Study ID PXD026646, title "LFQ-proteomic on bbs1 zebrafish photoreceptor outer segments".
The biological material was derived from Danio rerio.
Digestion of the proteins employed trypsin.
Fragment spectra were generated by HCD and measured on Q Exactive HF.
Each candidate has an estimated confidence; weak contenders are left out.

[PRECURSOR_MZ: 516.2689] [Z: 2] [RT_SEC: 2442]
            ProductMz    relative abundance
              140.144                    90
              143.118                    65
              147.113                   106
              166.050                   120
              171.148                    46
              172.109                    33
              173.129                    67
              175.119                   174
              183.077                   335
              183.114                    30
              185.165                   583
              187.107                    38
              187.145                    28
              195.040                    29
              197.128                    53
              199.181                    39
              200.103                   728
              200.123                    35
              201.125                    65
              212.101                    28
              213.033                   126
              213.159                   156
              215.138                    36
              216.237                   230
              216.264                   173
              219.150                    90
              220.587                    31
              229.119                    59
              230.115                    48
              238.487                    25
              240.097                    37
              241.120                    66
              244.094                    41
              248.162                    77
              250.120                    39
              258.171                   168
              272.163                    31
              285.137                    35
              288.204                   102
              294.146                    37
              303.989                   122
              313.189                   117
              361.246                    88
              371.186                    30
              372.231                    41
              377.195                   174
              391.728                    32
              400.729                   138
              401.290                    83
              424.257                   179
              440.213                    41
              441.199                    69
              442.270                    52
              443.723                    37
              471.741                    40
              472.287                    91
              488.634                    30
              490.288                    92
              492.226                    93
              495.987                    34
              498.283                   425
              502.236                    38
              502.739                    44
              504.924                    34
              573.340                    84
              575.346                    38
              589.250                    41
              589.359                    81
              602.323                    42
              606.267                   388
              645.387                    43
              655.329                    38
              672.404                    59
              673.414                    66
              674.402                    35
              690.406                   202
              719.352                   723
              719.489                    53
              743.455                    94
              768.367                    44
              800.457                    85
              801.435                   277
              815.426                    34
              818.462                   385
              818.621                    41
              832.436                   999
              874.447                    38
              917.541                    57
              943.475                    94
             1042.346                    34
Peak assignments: 172.109: a2+ | 175.119: y1+ | 183.077: b2-NH3+ | 200.103: b2+ | 313.189: b3+ | 377.195: y3+ | 471.741: y8-H2O++ | 492.226: y4+ | 589.250: y5-NH3+ | 606.267: y5+ | 719.352: y6+ | 768.367: b7-H2O+ | 832.436: y7+ | 943.475: y8-NH3+
Possible peptides:
#1 AQILNDMAR (prob. 0.99)
Molecular formula: C42H74N14O14S | Calculated monoisotopic mass: 1030.5230 Da | Precursor error: +0.3 ppm | Cleavages seen: 6 of 8 | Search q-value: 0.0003 | Source protein: Sodium/potassium/calcium exchanger 1 (slc24a1, A0A8M3AJK7) | Taxon: Danio rerio | Stretches of unproven order: A1-Q2, M7-A8